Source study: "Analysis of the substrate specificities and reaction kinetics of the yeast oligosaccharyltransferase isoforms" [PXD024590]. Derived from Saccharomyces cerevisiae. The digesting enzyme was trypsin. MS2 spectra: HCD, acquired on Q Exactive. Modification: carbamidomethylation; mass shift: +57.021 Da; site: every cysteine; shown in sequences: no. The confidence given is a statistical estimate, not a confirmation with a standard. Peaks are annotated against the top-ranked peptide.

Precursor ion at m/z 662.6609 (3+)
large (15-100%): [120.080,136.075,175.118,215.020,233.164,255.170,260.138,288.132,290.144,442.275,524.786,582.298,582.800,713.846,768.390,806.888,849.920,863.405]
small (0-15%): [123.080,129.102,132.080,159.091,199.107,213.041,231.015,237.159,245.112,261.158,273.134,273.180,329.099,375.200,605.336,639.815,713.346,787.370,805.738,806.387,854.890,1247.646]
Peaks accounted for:
- imm(F), 120.080
- imm(Y), 136.075
- imm(W), 159.091
- y1, 175.118
- a2, 233.164
- TW-CO internal, 260.138
- b2, 261.158
- TW internal, 288.132
- b3, 375.200
- y4, 442.275
- y8++, 524.786
- y9++, 582.298
- y9++ 13C, 582.800
- y5, 605.336
- y10++, 639.815
- y11++, 713.346
- y12++, 806.387
- y12++ 13C, 806.888
- y13-NH3++, 854.890
- y13++, 863.405
Hits: {"FLNWFDDRTWYPLGR": "secure"}
Mods: none | Chemical formula: C96H128N24O23 | Calculated mass: 1984.9584 Da | Precursor mass error: +1.2 ppm | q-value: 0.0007 | From protein: Dolichyl-diphosphooligosaccharide--protein glycosyltransferase subunit STT3 (STT3, P39007) | Position in protein: 66-80 | Taxon: Saccharomyces cerevisiae | Precursor neutral mass: 1984.961 Da | Residues the ladder does not order: F1-L2, R8-W10, P12-G14